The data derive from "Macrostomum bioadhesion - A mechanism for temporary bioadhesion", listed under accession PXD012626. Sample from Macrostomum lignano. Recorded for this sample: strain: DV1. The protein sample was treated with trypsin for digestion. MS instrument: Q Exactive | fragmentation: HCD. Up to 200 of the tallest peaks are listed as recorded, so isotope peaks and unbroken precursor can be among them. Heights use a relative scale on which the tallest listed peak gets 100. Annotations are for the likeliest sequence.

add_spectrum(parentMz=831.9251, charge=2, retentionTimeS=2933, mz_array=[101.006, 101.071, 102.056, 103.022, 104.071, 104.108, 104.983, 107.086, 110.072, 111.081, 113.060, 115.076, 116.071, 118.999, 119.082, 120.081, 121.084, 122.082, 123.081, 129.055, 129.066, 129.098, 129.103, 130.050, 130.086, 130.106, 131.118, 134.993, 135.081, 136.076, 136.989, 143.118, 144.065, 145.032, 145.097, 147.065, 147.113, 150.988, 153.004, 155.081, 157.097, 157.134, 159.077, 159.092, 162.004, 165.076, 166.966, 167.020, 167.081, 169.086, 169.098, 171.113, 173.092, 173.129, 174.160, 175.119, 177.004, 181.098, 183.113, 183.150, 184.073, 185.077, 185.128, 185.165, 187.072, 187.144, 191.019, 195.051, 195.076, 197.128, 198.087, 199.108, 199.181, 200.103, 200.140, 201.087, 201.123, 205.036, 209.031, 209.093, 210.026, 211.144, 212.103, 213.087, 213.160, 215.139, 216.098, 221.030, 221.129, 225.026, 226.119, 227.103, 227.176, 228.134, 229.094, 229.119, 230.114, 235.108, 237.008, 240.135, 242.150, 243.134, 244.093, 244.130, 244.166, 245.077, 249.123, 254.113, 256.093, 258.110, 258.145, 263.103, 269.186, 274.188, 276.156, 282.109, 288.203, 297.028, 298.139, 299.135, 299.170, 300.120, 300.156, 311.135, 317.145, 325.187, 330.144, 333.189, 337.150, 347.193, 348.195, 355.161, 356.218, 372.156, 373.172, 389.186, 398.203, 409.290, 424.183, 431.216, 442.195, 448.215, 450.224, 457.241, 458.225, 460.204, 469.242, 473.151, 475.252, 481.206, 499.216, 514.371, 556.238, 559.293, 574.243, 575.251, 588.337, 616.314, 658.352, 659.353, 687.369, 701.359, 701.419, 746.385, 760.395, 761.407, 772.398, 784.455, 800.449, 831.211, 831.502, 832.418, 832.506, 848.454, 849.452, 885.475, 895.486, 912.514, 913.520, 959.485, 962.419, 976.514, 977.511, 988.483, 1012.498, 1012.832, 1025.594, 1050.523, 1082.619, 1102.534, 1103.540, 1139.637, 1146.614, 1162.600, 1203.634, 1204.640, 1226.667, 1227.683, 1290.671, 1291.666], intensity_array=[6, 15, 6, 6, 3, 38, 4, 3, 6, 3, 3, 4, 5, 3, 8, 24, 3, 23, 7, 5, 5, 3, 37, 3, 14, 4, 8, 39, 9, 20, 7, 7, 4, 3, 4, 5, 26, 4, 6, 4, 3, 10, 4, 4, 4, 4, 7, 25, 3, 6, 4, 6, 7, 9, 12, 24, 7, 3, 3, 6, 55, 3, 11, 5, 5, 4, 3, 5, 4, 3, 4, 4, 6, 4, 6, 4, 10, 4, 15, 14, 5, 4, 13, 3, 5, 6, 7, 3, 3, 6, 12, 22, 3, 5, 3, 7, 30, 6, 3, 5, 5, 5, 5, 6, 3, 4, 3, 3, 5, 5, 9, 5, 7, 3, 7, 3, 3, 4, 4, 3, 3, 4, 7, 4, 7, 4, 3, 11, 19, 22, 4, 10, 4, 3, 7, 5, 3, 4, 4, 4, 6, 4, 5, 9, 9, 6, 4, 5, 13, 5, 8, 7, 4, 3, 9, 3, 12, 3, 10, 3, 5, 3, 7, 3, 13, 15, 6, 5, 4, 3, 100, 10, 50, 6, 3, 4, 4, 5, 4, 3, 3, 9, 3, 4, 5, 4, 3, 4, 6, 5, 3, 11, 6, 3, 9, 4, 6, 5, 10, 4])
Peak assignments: 147.113 y1 +K, 276.156 y2 +E, 347.193 y3 +A, 475.252 y4 +Q, 588.337 y5 +L, 701.419 y6 +L, 848.454 y7 +M(+15.99), 976.514 y8 +Q, 1146.614 y10 +GI, 1203.634 y11 +G, 1290.671 y12 +S, 760.395 y14++ +TQ, 144.065 b1 +(+42.01)-T, 373.172 b3 +TQ, 460.204 b4 +S, 574.243 b6 +GG, 962.419 b9 +IQM(+15.99), 129.103 y1-H2O, 130.086 y1-NH3, 258.145 y2-H2O, 457.241 y4-H2O, 458.225 y4-NH3, 784.455 y7-CH4SO, 912.514 y8-CH4SO, 959.485 y8-NH3, 1025.594 y9-CH4SO, 1082.619 y10-CH4SO, 1139.637 y11-CH4SO, 1226.667 y12-CH4SO, 701.359 y13-NH3++, 227.103 b2-H2O, 355.161 b3-H2O, 442.195 b4-H2O, 499.216 b5-H2O, 556.238 b6-H2O, 116.071 a1, 228.134 internal GGI, 299.135 internal TQS-H2O, 299.170 internal GIQ, 317.145 internal TQS, 330.144 internal QSGG, 389.186 internal IQM(+15.99), 101.071 Q immonium, 102.056 E immonium, 130.106 y1-H2O isotope, 348.195 y3 isotope, 575.251 b6 isotope, 849.452 y7 isotope, 913.520 y8-CH4SO isotope, 977.511 y8 isotope, 1204.640 y11 isotope, 1291.666 y12 isotope
Best candidate: (+42.01)-TTQSGGIQM(+15.99)LLQAEK [confident]
Calculated monoisotopic mass: 1661.8294 Da
Precursor mass error: +3.7 ppm
Share of listed intensity explained: 27%
Bond coverage: 13 of 14